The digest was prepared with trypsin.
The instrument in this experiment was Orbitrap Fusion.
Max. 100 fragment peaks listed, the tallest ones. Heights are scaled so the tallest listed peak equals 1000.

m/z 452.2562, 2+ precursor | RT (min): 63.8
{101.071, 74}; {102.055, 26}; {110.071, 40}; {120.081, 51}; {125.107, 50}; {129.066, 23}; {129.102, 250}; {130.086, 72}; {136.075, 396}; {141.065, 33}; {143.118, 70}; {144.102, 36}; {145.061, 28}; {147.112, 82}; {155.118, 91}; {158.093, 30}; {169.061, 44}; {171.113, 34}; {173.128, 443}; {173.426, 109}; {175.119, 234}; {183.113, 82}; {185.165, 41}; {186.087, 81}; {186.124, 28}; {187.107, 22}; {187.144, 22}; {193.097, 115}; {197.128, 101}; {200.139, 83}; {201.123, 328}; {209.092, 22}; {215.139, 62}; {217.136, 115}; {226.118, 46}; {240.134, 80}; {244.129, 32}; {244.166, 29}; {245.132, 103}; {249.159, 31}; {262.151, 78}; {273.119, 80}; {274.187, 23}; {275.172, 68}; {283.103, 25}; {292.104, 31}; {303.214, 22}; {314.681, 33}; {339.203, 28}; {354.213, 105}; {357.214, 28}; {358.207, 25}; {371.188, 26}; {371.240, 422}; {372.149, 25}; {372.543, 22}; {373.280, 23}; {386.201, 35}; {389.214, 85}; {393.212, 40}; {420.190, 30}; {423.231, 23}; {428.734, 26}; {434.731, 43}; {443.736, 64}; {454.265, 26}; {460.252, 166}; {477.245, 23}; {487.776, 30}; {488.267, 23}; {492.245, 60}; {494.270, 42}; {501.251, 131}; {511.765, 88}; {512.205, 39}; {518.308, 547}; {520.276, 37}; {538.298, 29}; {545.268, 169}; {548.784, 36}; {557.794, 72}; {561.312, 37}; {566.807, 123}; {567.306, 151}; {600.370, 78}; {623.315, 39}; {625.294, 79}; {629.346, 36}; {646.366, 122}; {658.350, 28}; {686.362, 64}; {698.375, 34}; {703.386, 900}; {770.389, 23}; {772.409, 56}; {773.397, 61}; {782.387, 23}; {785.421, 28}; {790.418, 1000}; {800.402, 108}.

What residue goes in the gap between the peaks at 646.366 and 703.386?
The residue matching the gap of 57.020 is glycine (G), residue mass 57.021.

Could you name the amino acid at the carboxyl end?
Arginine (R).

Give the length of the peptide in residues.
The peptide has 8 residues.

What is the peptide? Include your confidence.
LSGQFPVR (near certain, 99%)

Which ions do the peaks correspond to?
790.418 [y7]; 703.386 [y6]; 518.308 [y4]; 173.128 [a2]; 371.240 [y3]; 201.123 [b2]; 175.119 [y1]; 646.366 [y5]; 354.213 [y3-NH3]; 197.128 [int PV]; 183.113 [b2-H2O]; 186.087 [int GQ]; 273.119 [int SGQ]; 240.134 [b3-H2O]; 101.071 [immonium Q]; 686.362 [y6-NH3]; 773.397 [y7-NH3]; 772.409 [y7-H2O]; 120.081 [immonium F]; 386.201 [b4]; 420.190 [int SGQF]; 158.093 [y1-NH3]; 145.061 [int SG]; 358.207 [a4]; 274.187 [y2]

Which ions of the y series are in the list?
y1, y2, y3, y4, y5, y6 and y7.

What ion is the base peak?
The ion observed at m/z 790.418 is y7. It represents the last 7 residues (SGQFPVR), charge 1+.

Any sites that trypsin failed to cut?
None.